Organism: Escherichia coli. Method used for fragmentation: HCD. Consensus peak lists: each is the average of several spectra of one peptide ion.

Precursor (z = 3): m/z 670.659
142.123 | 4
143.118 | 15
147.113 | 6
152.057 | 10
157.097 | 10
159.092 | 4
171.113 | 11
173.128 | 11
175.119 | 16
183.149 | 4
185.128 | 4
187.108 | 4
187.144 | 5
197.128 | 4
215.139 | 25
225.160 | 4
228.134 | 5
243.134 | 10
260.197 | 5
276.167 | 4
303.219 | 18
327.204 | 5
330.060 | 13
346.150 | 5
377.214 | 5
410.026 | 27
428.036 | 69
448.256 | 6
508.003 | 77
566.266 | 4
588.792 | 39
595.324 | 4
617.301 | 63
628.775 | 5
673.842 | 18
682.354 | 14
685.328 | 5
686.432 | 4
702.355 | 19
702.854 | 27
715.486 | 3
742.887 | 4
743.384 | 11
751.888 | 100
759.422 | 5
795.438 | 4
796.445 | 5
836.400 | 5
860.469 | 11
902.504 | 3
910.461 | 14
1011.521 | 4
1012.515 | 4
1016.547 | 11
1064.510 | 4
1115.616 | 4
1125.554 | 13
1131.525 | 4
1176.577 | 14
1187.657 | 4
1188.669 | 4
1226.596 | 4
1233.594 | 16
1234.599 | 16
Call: FS[Phospho]IDKLTNTDLSFGPFK (confidence 80%); alternatively FSIDKLT[Phospho]NTDLSFGPFK (confidence 10%)
Localization is not certain.
Protein: Nucleoside-specific channel-forming protein Tsx (tsx, P0A927)
Location: 106-122
Interpreted peaks (first sequence):
  147.113 y1
  448.256 y4
  595.324 y5
  682.354 y6
  795.438 y7
  910.461 y8
  1011.521 y9
  1125.554 y10
  1226.596 y11
  276.167 y2-H2O
  1012.515 y9+i